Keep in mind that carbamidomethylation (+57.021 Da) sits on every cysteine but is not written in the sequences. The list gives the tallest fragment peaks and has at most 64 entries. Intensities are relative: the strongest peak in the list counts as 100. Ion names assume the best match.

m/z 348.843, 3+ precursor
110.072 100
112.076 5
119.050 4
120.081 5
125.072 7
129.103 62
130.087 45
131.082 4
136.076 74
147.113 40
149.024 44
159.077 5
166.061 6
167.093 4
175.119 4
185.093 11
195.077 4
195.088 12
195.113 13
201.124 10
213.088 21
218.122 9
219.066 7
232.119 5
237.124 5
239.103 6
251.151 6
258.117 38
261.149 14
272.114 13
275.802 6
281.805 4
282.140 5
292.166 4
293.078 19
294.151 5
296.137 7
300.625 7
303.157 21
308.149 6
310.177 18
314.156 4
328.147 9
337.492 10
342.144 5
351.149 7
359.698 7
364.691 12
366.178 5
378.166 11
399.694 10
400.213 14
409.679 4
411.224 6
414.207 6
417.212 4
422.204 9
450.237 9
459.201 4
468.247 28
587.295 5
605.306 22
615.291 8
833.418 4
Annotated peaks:
110.072: imm H
129.103: y(1)-H2O
130.087: y(1)-NH3
131.082: internal GT-CO
136.076: imm Y
147.113: y(1)
159.077: internal GT
167.093: internal HG-CO
185.093: internal PD-CO
195.077: b(2)-NH3
195.088: internal HG
213.088: internal PD
251.151: internal IH
292.166: y(2)-H2O
294.151: y(5)-H2O^2+
296.137: internal HGT
303.157: y(5)^2+
310.177: y(2)
359.698: y(6)^2+
366.178: internal DIH
411.224: y(3)
417.212: y(7)^2+
422.204: b(4)-H2O
450.237: y(4)-H2O
459.201: internal HGTY
468.247: y(4)
587.295: y(5)-H2O
605.306: y(5)
833.418: y(7)
Peptide call: NPDIHGTYK
How sure: very high
PTMs: none
Molecular formula: C46H69N13O15
Calculated monoisotopic mass: 1043.5036 Da
Cleavages seen: 7 of 8
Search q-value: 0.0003
Measured neutral mass: 1043.507 Da

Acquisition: Biological source: Equus caballus. Experimental condition: material: synovial fluid; digestion: Lys-C then trypsin. The digesting enzyme was trypsin. The instrument in this experiment was Q Exactive.